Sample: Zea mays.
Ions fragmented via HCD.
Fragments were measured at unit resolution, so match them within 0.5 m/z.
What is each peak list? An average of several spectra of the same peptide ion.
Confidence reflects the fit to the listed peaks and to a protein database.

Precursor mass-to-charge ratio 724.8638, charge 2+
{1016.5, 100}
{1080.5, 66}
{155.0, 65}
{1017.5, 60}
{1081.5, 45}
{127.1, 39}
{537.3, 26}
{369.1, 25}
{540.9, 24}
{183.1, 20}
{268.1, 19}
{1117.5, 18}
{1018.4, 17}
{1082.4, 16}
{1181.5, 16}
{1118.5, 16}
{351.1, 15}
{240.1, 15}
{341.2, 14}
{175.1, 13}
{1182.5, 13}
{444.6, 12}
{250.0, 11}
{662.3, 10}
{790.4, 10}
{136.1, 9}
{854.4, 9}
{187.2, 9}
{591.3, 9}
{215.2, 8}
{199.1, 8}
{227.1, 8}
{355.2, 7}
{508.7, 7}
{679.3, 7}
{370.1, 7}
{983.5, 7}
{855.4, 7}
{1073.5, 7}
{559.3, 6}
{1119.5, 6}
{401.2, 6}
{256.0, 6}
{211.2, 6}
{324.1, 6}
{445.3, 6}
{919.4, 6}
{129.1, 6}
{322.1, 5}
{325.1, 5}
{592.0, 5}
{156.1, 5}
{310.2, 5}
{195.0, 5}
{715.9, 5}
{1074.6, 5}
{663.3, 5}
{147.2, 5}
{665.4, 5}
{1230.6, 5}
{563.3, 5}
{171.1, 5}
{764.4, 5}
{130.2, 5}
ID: GPITPEQYQLM[Oxidation]R - 99%
Theoretical neutral mass: 1447.7130 Da | Explained intensity: 47% | Cleavages seen: 8 of 11 | Residues whose order the peaks leave open: G1-P2, Q7-Y8, Q9-L10
Identified fragments:
{1016.5, 100} [unassigned]
{1080.5, 66} [y8]
{155.0, 65} [b2]
{1017.5, 60} [unassigned]
{1081.5, 45} [y8 M+1]
{127.1, 39} [a2]
{537.3, 26} [unassigned]
{369.1, 25} [b4]
{540.9, 24} [y8(2+)]
{183.1, 20} [unassigned]
{268.1, 19} [b3]
{1117.5, 18} [unassigned]
{1018.4, 17} [unassigned]
{1082.4, 16} [unassigned]
{1181.5, 16} [y9]
{1118.5, 16} [unassigned]
{351.1, 15} [b4-18]
{240.1, 15} [a3]
{341.2, 14} [a4]
{175.1, 13} [y1]
{1182.5, 13} [y9 M+1]
{444.6, 12} [unassigned]
{250.0, 11} [b3-18]
{662.3, 10} [unassigned]
{790.4, 10} [unassigned]
{136.1, 9} [immonium Y]
{854.4, 9} [y6]
{187.2, 9} [unassigned]
{591.3, 9} [y9(2+)]
{215.2, 8} [unassigned]
{199.1, 8} [unassigned]
{227.1, 8} [unassigned]
{355.2, 7} [unassigned]
{508.7, 7} [unassigned]
{679.3, 7} [unassigned]
{370.1, 7} [b4 M+1]
{983.5, 7} [y7]
{855.4, 7} [unassigned]
{1073.5, 7} [unassigned]
{559.3, 6} [unassigned]
{1119.5, 6} [unassigned]
{401.2, 6} [unassigned]
{256.0, 6} [unassigned]
{211.2, 6} [unassigned]
{324.1, 6} [unassigned]
{445.3, 6} [unassigned]
{919.4, 6} [unassigned]
{129.1, 6} [unassigned]
{322.1, 5} [y2]
{325.1, 5} [unassigned]
{592.0, 5} [unassigned]
{156.1, 5} [unassigned]
{310.2, 5} [unassigned]
{195.0, 5} [unassigned]
{715.9, 5} [prec-18(2+)]
{1074.6, 5} [unassigned]
{663.3, 5} [unassigned]
{147.2, 5} [unassigned]
{665.4, 5} [unassigned]
{1230.6, 5} [unassigned]
{563.3, 5} [y4]
{171.1, 5} [unassigned]
{764.4, 5} [unassigned]
{130.2, 5} [unassigned]